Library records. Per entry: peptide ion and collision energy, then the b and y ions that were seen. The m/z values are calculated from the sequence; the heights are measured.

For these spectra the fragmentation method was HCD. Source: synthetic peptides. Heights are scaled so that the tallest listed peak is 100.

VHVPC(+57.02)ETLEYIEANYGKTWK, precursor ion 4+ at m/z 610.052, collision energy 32
  [147.113:29] (y1)
  [217.132:5] (b4 2+)
  [237.135:55] (b2)
  [310.182:3] (y5 2+)
  [333.192:10] (y2)
  [336.203:100] (b3)
  [403.880:4] (y10 3+)
  [412.192:24] (b7 2+)
  [434.240:19] (y3)
  [448.735:6] (y7 2+)
  [484.253:21] (y8 2+)
  [533.255:4] (b9 2+)
  [548.775:51] (y9 2+)
  [562.335:4] (y4)
  [593.286:33] (b5)
  [605.317:65] (y10 2+)
  [619.356:26] (y5)
  [686.848:59] (y11 2+)
  [722.329:31] (b6)
  [751.370:56] (y12 2+)
  [764.365:6] (b19 3+)
  [782.420:27] (y6)
  [807.912:20] (y13 2+)
  [823.377:44] (b7)
  [858.436:17] (y14 2+)
  [896.462:35] (y7)
  [936.461:19] (b8)
  [967.500:52] (y8)
  [1065.503:15] (b9)
  [1096.542:63] (y9)
  [1209.626:18] (y10)

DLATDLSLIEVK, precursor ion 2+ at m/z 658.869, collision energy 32
  [147.113:54] (y1)
  [229.118:100] (b2)
  [300.155:37] (b3)
  [688.424:54] (y6)
  [801.508:40] (y7)
  [916.535:45] (y8)
  [1017.583:57] (y9)
  [1088.620:47] (y10)

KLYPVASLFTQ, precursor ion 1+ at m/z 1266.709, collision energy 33
  [147.076:13] (y1)
  [242.186:8] (b2)
  [248.124:34] (y2)
  [395.193:14] (y3)
  [405.250:73] (b3)
  [508.277:7] (y4)
  [595.309:7] (y5)
  [601.371:76] (b5)
  [666.346:9] (y6)
  [672.408:100] (b6)
  [759.440:61] (b7)
  [862.467:87] (y8)
  [872.524:96] (b8)
  [1019.592:66] (b9)
  [1025.530:28] (y9)
  [1120.640:34] (b10)